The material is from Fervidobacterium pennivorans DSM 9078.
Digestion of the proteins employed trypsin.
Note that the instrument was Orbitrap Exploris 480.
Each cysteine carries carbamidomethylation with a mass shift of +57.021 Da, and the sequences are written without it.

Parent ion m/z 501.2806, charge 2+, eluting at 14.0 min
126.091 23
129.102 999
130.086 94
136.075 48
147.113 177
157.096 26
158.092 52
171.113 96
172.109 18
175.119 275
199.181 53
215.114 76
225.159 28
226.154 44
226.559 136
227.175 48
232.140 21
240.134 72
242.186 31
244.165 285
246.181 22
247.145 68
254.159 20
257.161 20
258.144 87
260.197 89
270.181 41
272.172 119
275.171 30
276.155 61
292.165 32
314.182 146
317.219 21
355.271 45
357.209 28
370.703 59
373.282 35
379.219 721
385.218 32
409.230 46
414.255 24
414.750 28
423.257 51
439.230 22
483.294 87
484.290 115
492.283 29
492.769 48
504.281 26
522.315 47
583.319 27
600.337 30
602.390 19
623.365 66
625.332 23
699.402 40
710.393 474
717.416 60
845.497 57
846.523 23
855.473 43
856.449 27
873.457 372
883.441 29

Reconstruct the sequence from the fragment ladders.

Given a precursor m/z of 501.2806 and a charge of 2+, the neutral mass equals 1000.547 Da.

With water plus a proton (19.018) as the starting point, the y ladder from the C-terminus reads:
y1 175.119: +156.101 = R
y2 272.172: +97.053 = P
y3 409.230: +137.058 = H
y4 522.315: +113.085 = L/I
y5 623.365: +101.050 = T
y6 710.393: +87.028 = S
y7 873.457: +163.064 = Y
From the end of the y ladder to the whole peptide (MH+): 128.10 = K

Spectrum assigned to KYSTIHPR (calc. 1000.545 Da). Caveat: nothing in these steps tells L from I.

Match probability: 99%
Labelled peaks:
mz,ion
175.119,y(1) +R
272.172,y(2) +P
409.230,y(3) +H
522.315,y(4) +I
623.365,y(5) +T
710.393,y(6) +S
873.457,y(7) +Y
292.165,b(2) +KY
158.092,y(1)-17
254.159,y(2)-18
492.769,precursor-17^2
439.230,internal-STIH
136.075,Y immonium